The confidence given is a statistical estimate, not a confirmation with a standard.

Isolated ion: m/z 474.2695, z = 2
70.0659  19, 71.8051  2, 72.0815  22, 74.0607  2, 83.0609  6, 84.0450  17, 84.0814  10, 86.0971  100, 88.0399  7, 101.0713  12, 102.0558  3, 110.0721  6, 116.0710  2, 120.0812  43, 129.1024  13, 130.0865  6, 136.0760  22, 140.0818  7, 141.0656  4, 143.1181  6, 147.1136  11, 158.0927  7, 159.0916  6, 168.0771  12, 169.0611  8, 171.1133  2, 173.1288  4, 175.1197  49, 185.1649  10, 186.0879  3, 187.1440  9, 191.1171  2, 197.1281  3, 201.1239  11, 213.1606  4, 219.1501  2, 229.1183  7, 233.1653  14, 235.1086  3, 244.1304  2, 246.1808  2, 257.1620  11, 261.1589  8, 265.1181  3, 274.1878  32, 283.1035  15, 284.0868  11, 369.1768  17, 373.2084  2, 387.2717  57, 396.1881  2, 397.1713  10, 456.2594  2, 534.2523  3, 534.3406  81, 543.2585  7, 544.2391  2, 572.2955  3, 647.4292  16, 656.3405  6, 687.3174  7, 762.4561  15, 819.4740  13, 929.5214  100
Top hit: QGDLFIVR, probability 99%
PTMs: none
Formula: C43H70N12O12
Calculated monoisotopic mass: 946.5236 Da
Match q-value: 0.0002
From protein: CDC48 protein (SMACR_00109, A0A8S8ZNS3)
Labelled peaks: imm. V at 72.0815; imm. Q-NH3 at 84.0450; imm. L/I at 86.0971; imm. D at 88.0399; a1+ at 101.0713; imm. F at 120.0812; a2+ at 158.0927; b2-H2O+ at 168.0771; b2-NH3+ at 169.0611; y1+ at 175.1197; internal IV-CO at 185.1649; b2+ at 186.0879; internal DL-CO at 201.1239; internal IV at 213.1606; internal DL at 229.1183; internal LF-CO at 233.1653; y2-NH3+ at 257.1620; internal LF at 261.1589; y2+ at 274.1878; b3-H2O+ at 283.1035; b3-NH3+ at 284.0868; y3+ at 387.2717; b4-H2O+ at 396.1881; b4-NH3+ at 397.1713; y4+ at 534.3406; b5-H2O+ at 543.2585; b5-NH3+ at 544.2391; y5+ at 647.4292; b6-H2O+ at 656.3405; y6+ at 762.4561; y7+ at 819.4740

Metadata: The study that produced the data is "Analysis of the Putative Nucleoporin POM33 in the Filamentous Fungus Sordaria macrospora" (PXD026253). Sampled organism(s): Sordaria macrospora. The sample: material: mycelium; medium: biomalt maize medium (BMM), liquid; time: 3 days growth; extract: anti-TagRFP-T pulldown, in-gel tryptic digest. Enzyme used for proteolysis: trypsin. Instrument used: Q Exactive HF. The peak lists were processed by MaxQuant, which moves fragments of known charge to their 1+ m/z.